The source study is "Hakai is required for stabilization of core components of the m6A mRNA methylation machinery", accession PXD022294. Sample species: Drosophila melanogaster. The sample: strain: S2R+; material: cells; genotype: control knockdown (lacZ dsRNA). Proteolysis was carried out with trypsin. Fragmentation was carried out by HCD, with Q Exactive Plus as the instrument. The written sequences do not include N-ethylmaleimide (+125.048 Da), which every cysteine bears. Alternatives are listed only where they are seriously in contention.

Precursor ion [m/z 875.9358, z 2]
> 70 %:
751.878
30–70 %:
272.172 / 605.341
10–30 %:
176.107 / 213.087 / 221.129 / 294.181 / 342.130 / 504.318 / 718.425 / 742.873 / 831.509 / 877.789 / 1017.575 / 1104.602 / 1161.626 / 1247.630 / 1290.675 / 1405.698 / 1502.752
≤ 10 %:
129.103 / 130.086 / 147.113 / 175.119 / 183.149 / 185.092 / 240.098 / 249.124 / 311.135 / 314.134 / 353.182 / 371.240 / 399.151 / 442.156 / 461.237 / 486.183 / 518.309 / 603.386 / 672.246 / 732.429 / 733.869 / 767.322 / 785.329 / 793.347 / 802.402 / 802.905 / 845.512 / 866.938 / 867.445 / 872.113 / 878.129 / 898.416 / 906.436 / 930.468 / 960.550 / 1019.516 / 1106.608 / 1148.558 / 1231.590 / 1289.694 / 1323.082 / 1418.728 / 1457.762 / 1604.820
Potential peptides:
  FTPDEGSGELLSFVPR, 0.99
Modified residues: none | Molecular formula: C79H119N19O26 | Calculated monoisotopic mass: 1749.8574 Da | Precursor error: -0.2 ppm | Intensity explained: 69% | Bond coverage: 15 of 15 | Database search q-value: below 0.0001 | Source protein: Phosphoinositide 3-kinase (Pi3K68D, Q9VTN5) | Residues: 1586-1601 | Measured neutral mass: 1749.857 Da
Peak identities: 175.119: y1, 272.172: y2, 371.240: y3, 518.309: y4, 605.341: y5, 718.425: y6, 831.509: y7, 960.550: y8, 1017.575: y9, 1104.602: y10, 1161.626: y11, 1290.675: y12, 1405.698: y13, 1502.752: y14, 751.878: y14++, 802.402: y15++, 249.124: b2, 742.873: y14-H2O++, 221.129: a2, 866.938: p-H2O++, 185.092: int. PD-CO, 213.087: int. PD, 314.134: int. TPD, 342.130: int. PDE, 399.151: int. PDEG, 486.183: int. PDEGS, 802.905: y15++ M+1, 867.445: p-H2O++ M+1